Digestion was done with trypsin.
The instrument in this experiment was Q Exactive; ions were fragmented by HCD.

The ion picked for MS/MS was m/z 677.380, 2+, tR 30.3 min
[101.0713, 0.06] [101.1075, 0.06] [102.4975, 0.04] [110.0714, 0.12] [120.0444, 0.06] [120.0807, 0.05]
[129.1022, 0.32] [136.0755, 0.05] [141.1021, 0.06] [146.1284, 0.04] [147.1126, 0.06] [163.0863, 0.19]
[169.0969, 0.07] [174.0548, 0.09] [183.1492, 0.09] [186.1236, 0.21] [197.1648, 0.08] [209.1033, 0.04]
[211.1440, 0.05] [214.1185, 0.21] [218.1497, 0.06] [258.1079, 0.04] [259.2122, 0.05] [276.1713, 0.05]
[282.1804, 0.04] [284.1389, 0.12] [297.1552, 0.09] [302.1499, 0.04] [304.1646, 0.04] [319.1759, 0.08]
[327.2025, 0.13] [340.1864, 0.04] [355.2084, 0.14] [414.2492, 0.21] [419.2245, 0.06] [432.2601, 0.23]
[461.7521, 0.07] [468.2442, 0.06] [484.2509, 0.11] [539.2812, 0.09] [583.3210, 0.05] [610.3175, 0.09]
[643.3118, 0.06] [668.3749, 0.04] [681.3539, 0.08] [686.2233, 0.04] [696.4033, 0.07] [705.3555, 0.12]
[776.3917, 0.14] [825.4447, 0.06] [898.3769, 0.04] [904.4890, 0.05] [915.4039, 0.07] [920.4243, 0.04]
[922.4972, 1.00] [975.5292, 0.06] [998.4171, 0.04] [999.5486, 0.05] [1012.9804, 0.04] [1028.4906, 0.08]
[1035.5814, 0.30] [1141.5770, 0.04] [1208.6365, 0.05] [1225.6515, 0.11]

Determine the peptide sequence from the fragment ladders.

The precursor ion at m/z 677.380 carries charge 2+, so its neutral mass is 1352.745 Da.

Start at 19.018 (water plus a proton) and follow the y series from the C-terminus:
y1 147.1126: +128.0948 = K
y2 218.1497: +71.0371 = A
y3 355.2084: +137.0587 = H
y4 484.2509: +129.0425 = E
y5 583.3210: +99.0701 = V
y6 696.4033: +113.0823 = L/I
y7 825.4447: +129.0414 = E
y8 922.4972: +97.0525 = P
y9 1035.5814: +113.0842 = L/I
y10 1225.6515: +190.0701 = W(+3.99)
Remaining mass between the last y ion and MH+: 128.10 = K

b series, reading in from the N-terminus, initial value a proton (1.007):
b ion 319.1759: +318.1686 = an unresolved gap
b ion 432.2601: +113.0842 = L/I
b ion 999.5486: +567.2885 = an unresolved gap
The whole peptide (MH+ - H2O) lies 336.19 above the last b ion, matching an unresolved gap

We match the spectrum to KW[+3.9949]LPELVEHAK, calculated mass 1352.745 Da. Telling L from I takes more than these masses.

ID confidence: fairly confident
Assignments:
mz,ion
101.11,a1
110.07,immonium H
129.10,y1-H2O
147.11,y1
183.15,int LP-CO
209.10,int HA
211.14,int LP
218.15,y2
276.17,int W[+3.9949]L-CO
302.15,b2-NH3
304.16,int W[+3.9949]L
319.18,b2
340.19,int LPE
355.21,y3
414.25,b3-H2O
432.26,b3
461.75,y8^2
484.25,y4
583.32,y5
668.37,parent-H2O^2
696.40,y6
705.36,int PELVEH
825.44,y7
904.49,y8-H2O
922.50,y8
999.55,b8
1035.58,y9
1208.64,y10-NH3
1225.65,y10